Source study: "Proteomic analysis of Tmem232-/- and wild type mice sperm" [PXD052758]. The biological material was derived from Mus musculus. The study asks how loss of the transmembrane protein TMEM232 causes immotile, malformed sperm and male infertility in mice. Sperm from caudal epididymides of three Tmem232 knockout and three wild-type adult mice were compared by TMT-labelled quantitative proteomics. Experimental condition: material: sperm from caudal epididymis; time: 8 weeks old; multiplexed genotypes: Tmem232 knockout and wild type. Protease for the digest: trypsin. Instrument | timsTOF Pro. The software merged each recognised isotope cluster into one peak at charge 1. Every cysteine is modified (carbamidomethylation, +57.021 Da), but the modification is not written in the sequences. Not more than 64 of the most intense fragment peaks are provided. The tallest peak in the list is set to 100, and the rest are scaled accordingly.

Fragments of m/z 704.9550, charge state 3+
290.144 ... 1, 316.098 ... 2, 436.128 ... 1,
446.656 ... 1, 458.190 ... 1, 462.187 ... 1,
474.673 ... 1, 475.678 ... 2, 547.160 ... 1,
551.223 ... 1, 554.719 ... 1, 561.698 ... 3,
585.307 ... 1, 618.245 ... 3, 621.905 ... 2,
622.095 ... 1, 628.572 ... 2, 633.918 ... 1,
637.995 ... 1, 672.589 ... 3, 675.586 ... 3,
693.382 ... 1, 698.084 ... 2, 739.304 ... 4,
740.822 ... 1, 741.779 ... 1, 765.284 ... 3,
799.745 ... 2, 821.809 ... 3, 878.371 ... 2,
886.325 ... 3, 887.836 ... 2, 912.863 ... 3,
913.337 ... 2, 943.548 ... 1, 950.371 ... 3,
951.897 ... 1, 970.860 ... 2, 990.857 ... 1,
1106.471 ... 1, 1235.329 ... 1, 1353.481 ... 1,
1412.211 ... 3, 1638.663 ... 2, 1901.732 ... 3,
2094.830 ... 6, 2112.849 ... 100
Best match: not identified